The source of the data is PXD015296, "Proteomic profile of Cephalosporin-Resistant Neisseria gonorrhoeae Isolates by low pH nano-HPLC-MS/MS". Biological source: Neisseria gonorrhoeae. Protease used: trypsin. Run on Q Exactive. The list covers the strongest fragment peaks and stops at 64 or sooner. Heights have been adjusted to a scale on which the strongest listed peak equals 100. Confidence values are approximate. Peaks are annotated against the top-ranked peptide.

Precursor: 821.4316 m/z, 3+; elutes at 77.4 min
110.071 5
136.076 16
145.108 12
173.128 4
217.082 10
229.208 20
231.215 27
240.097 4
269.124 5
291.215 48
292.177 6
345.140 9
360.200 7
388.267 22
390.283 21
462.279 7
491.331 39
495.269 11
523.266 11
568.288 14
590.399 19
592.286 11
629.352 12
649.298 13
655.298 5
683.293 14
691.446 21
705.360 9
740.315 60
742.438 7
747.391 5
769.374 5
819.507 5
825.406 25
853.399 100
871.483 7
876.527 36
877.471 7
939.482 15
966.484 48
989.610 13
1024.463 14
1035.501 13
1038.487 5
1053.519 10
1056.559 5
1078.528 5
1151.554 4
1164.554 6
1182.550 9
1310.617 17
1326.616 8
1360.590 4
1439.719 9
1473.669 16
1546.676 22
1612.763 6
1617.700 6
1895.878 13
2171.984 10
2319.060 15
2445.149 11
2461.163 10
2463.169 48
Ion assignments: y1 +K(+144.10) at 291.215; y2 +V at 390.283; y3 +T at 491.331; y4 +V at 590.399; y5 +T at 691.446; y6 +Q at 819.507; y7 +G at 876.527; y8 +L at 989.610; b2 +(+144.10)-TN at 360.200; b3 +Y at 523.266; b4 +C(+57.02) at 683.293; b5 +G at 740.315; b6 +L at 853.399; b7 +I at 966.484; b8 +S at 1053.519; b9 +E at 1182.550; b10 +Q at 1310.617; b11 +Y at 1473.669; b8-H2O at 1035.501; b9-H2O at 1164.554; a3 at 495.269; a4 at 655.298; a6 at 825.406; int. SE at 217.082; int. SEQ at 345.140; Y immonium at 136.076; cleaved tag at 145.108
Possible peptides: {"(+144.10)-TNYC(+57.02)GLISEQYLGQTVTVK(+144.10)": "confident, 99%"}
Chemical formula: C103[13C]6H176N26[15N]2O34S; Calculated mass: 2461.2766 Da; Precursor error: -1.5 ppm; Explained intensity: 60%; Bonds covered: 17 of 18